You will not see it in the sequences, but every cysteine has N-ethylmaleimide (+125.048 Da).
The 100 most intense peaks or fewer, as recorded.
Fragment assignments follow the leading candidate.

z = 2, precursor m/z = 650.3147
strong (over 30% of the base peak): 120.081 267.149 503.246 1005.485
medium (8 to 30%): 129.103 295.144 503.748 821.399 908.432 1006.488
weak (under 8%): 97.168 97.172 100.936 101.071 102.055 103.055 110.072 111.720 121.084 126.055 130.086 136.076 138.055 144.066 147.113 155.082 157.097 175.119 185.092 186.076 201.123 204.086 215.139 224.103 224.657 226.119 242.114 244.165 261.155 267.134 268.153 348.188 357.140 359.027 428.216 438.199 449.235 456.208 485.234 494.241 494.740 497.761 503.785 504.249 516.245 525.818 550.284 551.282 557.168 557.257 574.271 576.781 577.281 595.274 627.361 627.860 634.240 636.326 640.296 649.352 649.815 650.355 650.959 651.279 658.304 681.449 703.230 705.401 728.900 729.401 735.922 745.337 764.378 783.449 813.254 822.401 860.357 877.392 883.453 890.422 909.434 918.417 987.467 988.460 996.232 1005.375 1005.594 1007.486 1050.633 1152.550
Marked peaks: 147.11 y1, 261.16 y2, 348.19 y3, 449.24 y4, 550.28 y5, 764.38 y7, 821.40 y8, 908.43 y9, 1005.49 y10, 503.25 y10++, 1152.55 y11, 576.78 y11++, 295.14 b2, 129.10 y1-H2O, 130.09 y1-NH3, 890.42 y9-H2O, 987.47 y10-H2O, 494.24 y10-H2O++, 267.15 a2, 157.10 internal PS-CO, 185.09 internal PS, 201.12 internal VT, 224.10 internal PSG-H2O, 242.11 internal PSG, 357.14 internal PSGD, 456.21 internal PSGDV, 557.26 internal PSGDVT, 120.08 immonium F, 121.08 immonium F iso1, 268.15 a2 iso1, 494.74 y10-H2O++ iso1, 503.75 y10++ iso1, 504.25 y10++ iso2, 551.28 y5 iso1, 577.28 y11++ iso1, 822.40 y8 iso1, 909.43 y9 iso1, 1006.49 y10 iso1, 1007.49 y10 iso2
Top hit: FFPSGDVTTSNK - very high
Mods: none
Molecular formula: C58H86N14O20
Calculated mass: 1298.6143 Da
Bonds covered: 10 of 11
Precursor neutral mass: 1298.615 Da
Residues whose order the peaks leave open: D6-V7

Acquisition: Taxon: Drosophila melanogaster. Sample details: strain: S2R+; material: cells; genotype: control knockdown (lacZ dsRNA). The digesting enzyme was trypsin. The peptide ions were fragmented by HCD; the mass spectrometer was Q Exactive Plus.